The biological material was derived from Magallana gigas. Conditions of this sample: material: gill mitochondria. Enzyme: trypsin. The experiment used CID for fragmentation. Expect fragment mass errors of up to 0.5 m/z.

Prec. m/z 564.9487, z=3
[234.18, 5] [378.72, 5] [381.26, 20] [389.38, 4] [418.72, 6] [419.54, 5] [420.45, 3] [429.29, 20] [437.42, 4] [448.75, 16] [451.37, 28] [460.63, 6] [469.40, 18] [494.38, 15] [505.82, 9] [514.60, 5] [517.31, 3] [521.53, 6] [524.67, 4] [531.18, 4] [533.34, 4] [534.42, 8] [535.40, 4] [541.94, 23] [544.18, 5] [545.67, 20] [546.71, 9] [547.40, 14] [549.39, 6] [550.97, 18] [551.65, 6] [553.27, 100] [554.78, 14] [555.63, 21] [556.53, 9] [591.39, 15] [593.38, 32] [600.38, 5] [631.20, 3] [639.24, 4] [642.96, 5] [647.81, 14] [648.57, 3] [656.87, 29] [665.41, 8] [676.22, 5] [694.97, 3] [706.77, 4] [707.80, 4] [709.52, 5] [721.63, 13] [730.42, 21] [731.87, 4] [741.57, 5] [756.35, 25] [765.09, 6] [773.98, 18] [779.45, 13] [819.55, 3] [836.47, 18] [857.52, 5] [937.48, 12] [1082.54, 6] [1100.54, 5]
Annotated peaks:
y2 +SK	234.18
y3 +F	381.26
y4 +I	494.38
y6 +NG	665.41
y7 +N	779.45
y8 +G	836.47
y8^2	418.72
y9 +T	937.48
y9^2	469.40
y10 +Y	1100.54
y10^2	550.97
b5	593.38
b6 +Y	756.35
b6^2	378.72
b7 +T	857.52
b7^2	429.29
b12^2	656.87
b13^2 +F	730.42
b14^2 +S	773.98
y5-18	533.34
y5-17	534.42
y10-18	1082.54
y10-18^2	541.94
b8-18^2	448.75
b9-18^2	505.82
b12-18^2	647.81
b13-18^2	721.63
b11-18^2 or y11-18^2	591.39
Candidate peptides:
* HVQEVYTGNNGIFSK (confident, 99%)
PTMs: none; Mass error: -1.5 ppm; Matched intensity: 54%; Backbone bonds with an ion: 9 of 14; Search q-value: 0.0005; Precursor neutral mass: 1691.824 Da; Order not fixed by the main ion series: H1-V5, N10-G11